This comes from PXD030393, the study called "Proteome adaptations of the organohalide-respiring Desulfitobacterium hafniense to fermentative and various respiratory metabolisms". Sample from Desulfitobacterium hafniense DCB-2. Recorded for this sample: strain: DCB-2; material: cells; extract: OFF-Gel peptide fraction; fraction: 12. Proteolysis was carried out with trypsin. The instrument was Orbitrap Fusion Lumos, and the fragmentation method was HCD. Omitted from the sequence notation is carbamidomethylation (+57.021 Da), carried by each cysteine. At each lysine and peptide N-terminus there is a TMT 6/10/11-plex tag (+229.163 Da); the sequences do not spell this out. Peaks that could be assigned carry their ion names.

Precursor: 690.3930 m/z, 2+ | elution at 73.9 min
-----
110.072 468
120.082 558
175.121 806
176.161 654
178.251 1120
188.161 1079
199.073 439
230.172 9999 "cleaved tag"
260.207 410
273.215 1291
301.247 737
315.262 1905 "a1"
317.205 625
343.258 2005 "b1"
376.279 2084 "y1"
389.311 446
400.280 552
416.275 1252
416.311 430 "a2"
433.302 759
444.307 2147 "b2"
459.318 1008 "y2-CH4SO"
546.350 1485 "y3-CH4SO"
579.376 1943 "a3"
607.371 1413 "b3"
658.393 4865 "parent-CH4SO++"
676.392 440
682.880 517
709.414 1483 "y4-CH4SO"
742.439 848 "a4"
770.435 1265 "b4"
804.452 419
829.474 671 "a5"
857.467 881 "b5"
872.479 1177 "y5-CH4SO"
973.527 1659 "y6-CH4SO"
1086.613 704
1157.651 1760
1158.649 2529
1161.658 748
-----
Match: LTYYSM[Oxidation]K (high)
Modified residues: oxidation on M6; Molecular formula: C58[13C]8H104N10[15N]2O17S; Explained intensity: 67%; Bonds covered: 6 of 6; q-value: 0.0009; Protein's organism: Desulfitobacterium hafniense; Neutral mass: 1378.771 Da